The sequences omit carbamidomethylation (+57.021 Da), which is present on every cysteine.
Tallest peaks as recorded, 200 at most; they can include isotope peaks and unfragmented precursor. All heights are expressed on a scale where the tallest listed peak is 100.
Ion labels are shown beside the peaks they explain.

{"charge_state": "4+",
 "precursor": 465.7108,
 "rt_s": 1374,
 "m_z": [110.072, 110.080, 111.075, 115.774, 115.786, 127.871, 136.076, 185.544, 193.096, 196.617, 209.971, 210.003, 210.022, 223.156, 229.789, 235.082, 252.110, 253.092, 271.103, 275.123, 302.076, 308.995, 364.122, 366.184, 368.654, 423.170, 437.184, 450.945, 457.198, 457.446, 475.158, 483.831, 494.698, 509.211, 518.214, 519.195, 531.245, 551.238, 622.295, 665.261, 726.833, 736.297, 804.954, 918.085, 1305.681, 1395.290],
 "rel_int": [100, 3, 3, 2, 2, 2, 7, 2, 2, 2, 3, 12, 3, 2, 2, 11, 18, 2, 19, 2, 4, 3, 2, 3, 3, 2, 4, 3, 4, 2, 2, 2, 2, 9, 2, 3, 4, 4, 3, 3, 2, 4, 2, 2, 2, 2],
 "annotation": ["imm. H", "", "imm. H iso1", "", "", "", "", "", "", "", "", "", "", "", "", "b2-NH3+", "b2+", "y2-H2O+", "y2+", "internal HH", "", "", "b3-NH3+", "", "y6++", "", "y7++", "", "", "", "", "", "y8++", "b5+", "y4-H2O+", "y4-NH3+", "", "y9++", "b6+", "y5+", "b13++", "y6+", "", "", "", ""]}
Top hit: NHEGALHLN[Deamidated]HAEQHHD
Match confidence: almost certain, 99%
Modified residues: deamidation on N9; Monoisotopic mass: 1858.8095 Da; Precursor mass error: +2.5 ppm; Share of listed intensity explained: 71%; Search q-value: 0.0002; Precursor neutral mass: 1858.814 Da

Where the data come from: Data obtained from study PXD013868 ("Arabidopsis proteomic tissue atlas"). Species of origin: Arabidopsis thaliana. The sample: strain: Columbia-0; genotype: wild type. The proteins were cleaved with trypsin. MS2 spectra: HCD, acquired on Q Exactive HF.